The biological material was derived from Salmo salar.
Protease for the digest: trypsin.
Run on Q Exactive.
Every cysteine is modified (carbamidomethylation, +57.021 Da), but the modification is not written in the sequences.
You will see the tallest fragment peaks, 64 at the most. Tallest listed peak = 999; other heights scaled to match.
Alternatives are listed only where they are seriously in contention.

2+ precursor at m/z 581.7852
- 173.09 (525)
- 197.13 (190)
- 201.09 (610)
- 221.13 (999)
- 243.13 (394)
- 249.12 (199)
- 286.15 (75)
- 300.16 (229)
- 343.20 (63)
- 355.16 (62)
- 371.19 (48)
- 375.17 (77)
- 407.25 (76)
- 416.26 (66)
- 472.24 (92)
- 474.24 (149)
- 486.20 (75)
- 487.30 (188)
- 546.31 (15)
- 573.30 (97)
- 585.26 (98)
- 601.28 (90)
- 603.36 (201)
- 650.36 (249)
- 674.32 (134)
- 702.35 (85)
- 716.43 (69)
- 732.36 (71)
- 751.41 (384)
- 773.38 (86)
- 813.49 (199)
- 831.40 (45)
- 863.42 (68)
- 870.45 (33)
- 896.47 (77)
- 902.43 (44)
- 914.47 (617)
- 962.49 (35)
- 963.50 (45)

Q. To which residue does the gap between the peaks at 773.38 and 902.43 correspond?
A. The gap comes to 129.05. The residue that fits is glutamate (E), residue mass 129.04.

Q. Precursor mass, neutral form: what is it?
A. A neutral mass of 1161.556 Da follows from (m/z − 1.00728) × 2.

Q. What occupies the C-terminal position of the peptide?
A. Leucine or isoleucine, L/I.

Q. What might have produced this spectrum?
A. AEVMKDVEEL
Assignment confidence: 99%
Not ruled out: none

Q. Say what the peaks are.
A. {"y7": 863.42, "y8": 962.49, "b2": 201.09, "b3": 300.16, "b6": 674.32, "b7": 773.38, "b8": 902.43, "y2-18": 243.13, "a2": 173.09, "int KDV": 343.20, "int MKD": 375.17, "int KDVE": 472.24, "int VMKD": 474.24}

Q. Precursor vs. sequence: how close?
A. The expected m/z is 581.7866, making the error -2.5 ppm.

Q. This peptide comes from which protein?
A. Apolipoprotein A-I isoform X1 (LOC100136573, A0A1S3NQ06), residues 104 to 113; the same sequence is also encoded elsewhere (other genes: 2).

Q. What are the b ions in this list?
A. b2, b3, b6, b7 and b8.

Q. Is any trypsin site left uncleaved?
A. Uncut after K5; total 1.